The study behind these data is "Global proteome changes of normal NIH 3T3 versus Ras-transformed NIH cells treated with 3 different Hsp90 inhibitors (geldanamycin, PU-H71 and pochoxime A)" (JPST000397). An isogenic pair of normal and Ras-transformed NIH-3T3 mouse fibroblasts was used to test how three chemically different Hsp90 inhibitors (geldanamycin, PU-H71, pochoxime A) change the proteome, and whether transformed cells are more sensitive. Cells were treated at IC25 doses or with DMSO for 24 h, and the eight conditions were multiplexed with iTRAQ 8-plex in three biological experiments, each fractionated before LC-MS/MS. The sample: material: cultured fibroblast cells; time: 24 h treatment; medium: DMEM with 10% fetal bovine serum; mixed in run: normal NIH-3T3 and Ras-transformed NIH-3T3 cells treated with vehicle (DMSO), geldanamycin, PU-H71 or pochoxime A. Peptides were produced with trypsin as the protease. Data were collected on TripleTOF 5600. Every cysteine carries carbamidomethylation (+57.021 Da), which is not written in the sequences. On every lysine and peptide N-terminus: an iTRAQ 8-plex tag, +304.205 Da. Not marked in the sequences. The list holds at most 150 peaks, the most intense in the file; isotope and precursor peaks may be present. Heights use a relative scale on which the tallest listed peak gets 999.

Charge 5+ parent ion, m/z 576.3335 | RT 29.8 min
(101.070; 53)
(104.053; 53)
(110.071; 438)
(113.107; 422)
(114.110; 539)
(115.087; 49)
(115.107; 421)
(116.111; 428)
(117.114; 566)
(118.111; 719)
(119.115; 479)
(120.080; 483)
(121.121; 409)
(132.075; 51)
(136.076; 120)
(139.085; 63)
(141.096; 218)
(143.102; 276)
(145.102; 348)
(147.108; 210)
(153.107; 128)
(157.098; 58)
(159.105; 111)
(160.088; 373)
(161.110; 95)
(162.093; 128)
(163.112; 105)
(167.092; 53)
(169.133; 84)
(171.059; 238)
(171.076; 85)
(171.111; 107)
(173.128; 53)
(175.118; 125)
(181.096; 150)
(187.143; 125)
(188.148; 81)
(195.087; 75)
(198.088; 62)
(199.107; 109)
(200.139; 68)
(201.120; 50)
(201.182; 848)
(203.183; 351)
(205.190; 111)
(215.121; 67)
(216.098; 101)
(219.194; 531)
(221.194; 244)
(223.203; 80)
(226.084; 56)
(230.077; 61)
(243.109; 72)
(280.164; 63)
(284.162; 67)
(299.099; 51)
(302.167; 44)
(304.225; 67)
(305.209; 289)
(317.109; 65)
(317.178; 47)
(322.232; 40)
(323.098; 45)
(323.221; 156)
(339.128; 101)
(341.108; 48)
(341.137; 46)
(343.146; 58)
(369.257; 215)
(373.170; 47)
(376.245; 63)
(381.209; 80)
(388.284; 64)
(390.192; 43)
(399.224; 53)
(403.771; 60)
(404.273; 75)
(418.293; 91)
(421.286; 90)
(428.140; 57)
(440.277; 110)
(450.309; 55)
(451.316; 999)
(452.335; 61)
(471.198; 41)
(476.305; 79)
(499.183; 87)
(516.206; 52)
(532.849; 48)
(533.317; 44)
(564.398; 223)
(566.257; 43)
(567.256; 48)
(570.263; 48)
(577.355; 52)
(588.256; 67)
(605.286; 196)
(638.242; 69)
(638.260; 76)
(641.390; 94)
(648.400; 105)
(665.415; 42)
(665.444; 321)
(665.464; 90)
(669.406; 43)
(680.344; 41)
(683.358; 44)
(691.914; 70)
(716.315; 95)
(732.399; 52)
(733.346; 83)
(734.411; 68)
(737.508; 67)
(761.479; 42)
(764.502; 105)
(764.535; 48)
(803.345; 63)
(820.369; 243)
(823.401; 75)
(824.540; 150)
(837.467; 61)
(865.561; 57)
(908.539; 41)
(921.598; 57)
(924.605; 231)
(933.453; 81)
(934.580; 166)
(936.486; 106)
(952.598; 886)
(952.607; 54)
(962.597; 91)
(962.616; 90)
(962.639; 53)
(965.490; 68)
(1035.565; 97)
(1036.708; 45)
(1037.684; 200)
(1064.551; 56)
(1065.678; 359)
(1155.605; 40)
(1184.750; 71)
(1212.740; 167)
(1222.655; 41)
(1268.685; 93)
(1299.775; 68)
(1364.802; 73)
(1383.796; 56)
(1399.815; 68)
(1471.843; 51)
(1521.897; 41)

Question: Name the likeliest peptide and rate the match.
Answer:
  KSQIFSTASDNQPTVTIK (very high, 99%)

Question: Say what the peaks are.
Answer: 451.316 y1+ +K, 564.398 y2+ +I, 665.444 y3+ +T, 865.561 y5+ +TV, 962.616 y6+ +P, 737.508 b1+ +K, 369.257 b1++, 824.540 b2+ +S, 952.598 b3+ +Q, 1065.678 b4+ +I, 1212.740 b5+ +F, 1299.775 b6+ +S, 837.467 b10++, 403.771 b2-H2O++, 934.580 b3-H2O+, 641.390 b6-H2O++, 1383.796 b7-NH3+, 691.914 b7-H2O++, 924.605 a3+, 1037.684 a4+, 1184.750 a5+, 299.099 internal SDN-H2O, 302.167 internal TVT, 317.109 internal SDN, 399.224 internal PTVT, 101.070 imm. Q, 305.209 cleaved tag, 113.107 tag reporter, 114.110 tag reporter, 115.107 tag reporter, 116.111 tag reporter, 117.114 tag reporter, 118.111 tag reporter, 119.115 tag reporter, 121.121 tag reporter

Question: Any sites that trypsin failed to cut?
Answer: 1 skipped, after K1.